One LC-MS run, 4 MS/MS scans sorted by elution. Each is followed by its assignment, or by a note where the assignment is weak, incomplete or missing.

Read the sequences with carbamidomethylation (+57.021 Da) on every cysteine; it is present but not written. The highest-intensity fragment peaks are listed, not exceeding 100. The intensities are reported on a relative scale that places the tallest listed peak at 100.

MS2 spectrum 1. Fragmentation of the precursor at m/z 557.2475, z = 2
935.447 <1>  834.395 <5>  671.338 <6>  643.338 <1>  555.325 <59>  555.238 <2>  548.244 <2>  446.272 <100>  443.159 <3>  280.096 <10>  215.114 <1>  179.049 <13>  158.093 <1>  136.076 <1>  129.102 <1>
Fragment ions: 179.05: y1 +C; 280.10: y2 +T; 443.16: y3 +Y; 671.34: b6; 834.40: b7 +Y; 935.45: b8 +T; 643.34: a6; 548.24: p-H2O^2+; 136.08: Imm-Y
Assignment: KEDQGIYTC - 85%
Specificity: one end was not made by the enzyme

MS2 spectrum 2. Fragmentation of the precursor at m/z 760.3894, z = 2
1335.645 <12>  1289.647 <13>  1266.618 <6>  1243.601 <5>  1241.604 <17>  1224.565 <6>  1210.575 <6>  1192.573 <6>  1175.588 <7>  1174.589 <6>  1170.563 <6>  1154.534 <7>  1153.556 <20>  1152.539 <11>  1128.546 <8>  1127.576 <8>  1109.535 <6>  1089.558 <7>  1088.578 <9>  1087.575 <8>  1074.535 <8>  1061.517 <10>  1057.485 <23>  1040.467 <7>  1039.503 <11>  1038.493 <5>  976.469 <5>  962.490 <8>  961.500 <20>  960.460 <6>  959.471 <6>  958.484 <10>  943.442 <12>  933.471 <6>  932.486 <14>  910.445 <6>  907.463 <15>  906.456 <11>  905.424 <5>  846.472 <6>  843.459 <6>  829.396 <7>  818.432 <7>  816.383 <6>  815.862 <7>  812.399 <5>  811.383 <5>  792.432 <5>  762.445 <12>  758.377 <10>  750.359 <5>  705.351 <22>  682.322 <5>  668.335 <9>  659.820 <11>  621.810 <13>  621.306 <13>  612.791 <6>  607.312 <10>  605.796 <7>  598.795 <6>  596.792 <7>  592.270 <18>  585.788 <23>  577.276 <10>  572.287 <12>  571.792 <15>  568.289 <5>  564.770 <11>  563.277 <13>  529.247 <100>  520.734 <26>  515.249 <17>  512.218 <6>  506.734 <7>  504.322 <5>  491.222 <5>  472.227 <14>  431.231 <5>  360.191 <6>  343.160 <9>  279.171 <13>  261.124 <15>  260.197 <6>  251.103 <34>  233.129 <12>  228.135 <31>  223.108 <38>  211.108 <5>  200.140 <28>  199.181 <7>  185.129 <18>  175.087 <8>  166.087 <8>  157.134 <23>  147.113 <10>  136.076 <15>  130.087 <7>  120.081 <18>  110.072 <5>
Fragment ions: 166.09: y1 +F; 279.17: y2 +L; 905.42: y7; 976.47: y8 +A; 1335.65: y11 +PYV; 668.34: y11^2+; 185.13: b2 +IA; 1127.58: b10; 1241.60: b11 +N; 621.31: b11^2+; 659.82: y11-NH3^2+; 1109.54: b10-H2O; 1224.57: b11-NH3; 612.79: b11-NH3^2+; 157.13: a2; 110.07: Imm-H; 120.08: Imm-F; 136.08: Imm-Y; 621.81: b11^2+ M+1
Assignment: IAPYVAHNFNNLF - 70%

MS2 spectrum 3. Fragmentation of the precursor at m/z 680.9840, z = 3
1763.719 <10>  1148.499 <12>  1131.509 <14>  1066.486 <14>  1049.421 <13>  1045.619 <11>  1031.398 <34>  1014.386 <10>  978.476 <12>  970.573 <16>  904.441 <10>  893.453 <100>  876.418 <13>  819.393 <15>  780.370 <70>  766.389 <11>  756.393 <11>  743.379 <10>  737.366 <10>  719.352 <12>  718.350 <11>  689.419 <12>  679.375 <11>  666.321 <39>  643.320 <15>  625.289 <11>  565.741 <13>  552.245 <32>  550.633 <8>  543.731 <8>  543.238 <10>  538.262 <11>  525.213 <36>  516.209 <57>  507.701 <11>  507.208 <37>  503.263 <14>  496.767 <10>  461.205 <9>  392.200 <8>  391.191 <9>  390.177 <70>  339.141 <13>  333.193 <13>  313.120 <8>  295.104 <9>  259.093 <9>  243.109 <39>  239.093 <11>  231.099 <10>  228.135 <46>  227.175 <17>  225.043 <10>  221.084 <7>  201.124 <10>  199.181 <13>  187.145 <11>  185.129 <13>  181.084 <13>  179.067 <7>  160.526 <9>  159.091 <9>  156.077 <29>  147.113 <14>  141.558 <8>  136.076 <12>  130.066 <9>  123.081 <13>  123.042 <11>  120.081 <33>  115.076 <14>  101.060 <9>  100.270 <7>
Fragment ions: 156.08: y1 +H; 243.11: y2 +S; 390.18: y3 +F; 503.26: y4 +I; 666.32: y5 +Y; 780.37: y6 +N; 893.45: y7 +L; 496.77: y8^2+ +V; 259.09: b2 +EE; 1049.42: b9; 525.21: b9^2+; 1148.50: b10 +V; 876.42: y7-NH3; 516.21: b9-H2O^2+; 565.74: b10-H2O^2+; 231.10: a2; 201.12: internal TV; 228.14: internal LN; 120.08: Imm-F; 136.08: Imm-Y
Assignment: EENKSDMNTVLNYIFSH - 99%
Specificity: one end was not made by the enzyme

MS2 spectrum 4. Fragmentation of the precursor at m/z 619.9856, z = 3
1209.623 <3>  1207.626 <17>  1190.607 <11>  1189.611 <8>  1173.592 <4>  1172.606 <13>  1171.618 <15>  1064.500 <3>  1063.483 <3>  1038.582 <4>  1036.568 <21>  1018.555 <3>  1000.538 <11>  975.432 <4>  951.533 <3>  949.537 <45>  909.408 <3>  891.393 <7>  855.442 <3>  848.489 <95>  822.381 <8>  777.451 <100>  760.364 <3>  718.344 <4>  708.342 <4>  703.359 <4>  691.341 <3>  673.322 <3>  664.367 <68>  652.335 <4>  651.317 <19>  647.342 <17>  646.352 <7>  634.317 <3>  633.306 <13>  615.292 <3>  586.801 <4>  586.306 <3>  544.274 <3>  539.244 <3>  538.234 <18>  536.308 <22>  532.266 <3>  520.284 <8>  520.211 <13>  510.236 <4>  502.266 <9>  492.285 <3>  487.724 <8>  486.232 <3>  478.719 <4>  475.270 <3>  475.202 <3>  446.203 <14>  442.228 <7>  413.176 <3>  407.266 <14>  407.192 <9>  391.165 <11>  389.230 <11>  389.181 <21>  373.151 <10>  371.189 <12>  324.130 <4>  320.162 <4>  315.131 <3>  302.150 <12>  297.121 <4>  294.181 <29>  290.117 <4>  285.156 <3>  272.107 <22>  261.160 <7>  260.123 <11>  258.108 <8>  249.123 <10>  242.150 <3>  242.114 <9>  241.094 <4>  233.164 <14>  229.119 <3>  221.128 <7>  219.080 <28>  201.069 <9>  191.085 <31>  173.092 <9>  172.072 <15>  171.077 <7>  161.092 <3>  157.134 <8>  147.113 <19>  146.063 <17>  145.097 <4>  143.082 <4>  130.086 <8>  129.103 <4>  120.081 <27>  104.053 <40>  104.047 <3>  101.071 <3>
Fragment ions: 147.11: y1 +K; 294.18: y2 +F; 407.27: y3 +L; 536.31: y4 +E; 664.37: y5 +Q; 777.45: y6 +I; 389.23: y6^2+; 848.49: y7 +A; 949.54: y8 +T; 475.27: y8^2+; 1036.57: y9 +S; 1207.63: y11 +GN; 219.08: b2 +MS; 290.12: b3 +A; 391.17: b4 +T; 538.23: b5 +F; 651.32: b6 +I; 708.34: b7 +G; 822.38: b8 +N; 909.41: b9 +S; 129.10: y1-H2O; 130.09: y1-NH3; 646.35: y5-H2O; 647.34: y5-NH3; 1018.56: y9-H2O; 1190.61: y11-NH3; 855.44: y16-NH3^2+; 201.07: b2-H2O; 272.11: b3-H2O; 373.15: b4-H2O; 633.31: b6-H2O; 1063.48: b11-H2O; 191.09: a2; 510.24: a5; 145.10: internal AT-CO; 172.07: internal GN; 173.09: internal AT; 221.13: internal TF-CO; 233.16: internal FI-CO; 242.11: internal SAT-H2O; 242.15: internal IQ; 249.12: internal TF; 258.11: internal QE; 260.12: internal SAT; 261.16: internal FI; 285.16: internal IGN; 302.15: internal ATF-H2O; 320.16: internal ATF; 407.19: internal SATF; 442.23: internal AIQE; 101.07: Imm-Q; 104.05: Imm-M; 120.08: Imm-F
Assignment: MSATFIGNSTAIQELFK - 85% / M[Oxidation]AATFIGNSTAIQELFK - 5%

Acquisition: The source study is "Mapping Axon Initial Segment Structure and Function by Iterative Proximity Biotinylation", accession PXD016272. The sample under study is from Rattus norvegicus. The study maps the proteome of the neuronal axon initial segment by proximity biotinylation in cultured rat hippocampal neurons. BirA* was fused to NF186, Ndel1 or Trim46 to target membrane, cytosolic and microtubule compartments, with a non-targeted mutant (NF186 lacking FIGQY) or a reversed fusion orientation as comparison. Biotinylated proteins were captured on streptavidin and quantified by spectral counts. Sample conditions: strain: Sprague-Dawley; material: primary hippocampal neurons; extract: streptavidin pull-down of biotinylated proteins. Enzyme: trypsin. For these spectra the fragmentation method was HCD.